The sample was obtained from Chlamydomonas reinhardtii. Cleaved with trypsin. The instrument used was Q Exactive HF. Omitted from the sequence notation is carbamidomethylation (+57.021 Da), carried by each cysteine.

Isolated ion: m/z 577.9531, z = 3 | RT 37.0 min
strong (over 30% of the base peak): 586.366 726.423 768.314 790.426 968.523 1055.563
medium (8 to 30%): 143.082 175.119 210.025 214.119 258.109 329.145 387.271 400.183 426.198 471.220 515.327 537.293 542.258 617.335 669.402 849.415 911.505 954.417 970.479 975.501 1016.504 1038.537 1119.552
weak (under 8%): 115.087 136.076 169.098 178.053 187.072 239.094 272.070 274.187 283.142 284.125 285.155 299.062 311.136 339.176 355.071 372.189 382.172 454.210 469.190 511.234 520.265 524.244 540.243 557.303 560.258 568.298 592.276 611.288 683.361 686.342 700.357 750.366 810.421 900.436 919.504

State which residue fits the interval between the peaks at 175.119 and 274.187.
The residue mass of valine (V) is 99.068, which matches the gap of 99.068.

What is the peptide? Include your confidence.
#1 AAADAAAASGGQGM[Oxidation]AQLVR (99%)

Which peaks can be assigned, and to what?
a2+ (115.087), b2+ (143.082), y1+ (175.119), b3+ (214.119), int AAD (258.109), y2+ (274.187), int AAAA (285.155), b4-H2O+ (311.136), b4+ (329.145), a5+ (372.189), b5-H2O+ (382.172), y3+ (387.271), b5+ (400.183), b6+ (471.220), y4+ (515.327), b7-H2O+ (524.244), b7+ (542.258), y5+ (586.366), y6-CH4SO+ (669.402), y7-CH4SO+ (726.423), y7+ (790.426), y9-CH4SO+ (911.505), y10-CH4SO+ (968.523), y9+ (975.501), y11-CH4SO+ (1055.563), y11+ (1119.552)

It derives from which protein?
Phospholipid/glycerol acyltransferase domain-containing protein (CHLRE_17g707300v5, A0A2K3CPD5), residues 192 to 210.

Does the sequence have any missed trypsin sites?
Missed cleavages: none.

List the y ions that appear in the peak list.
y1, y2, y3, y4, y5, y7, y9 and y11.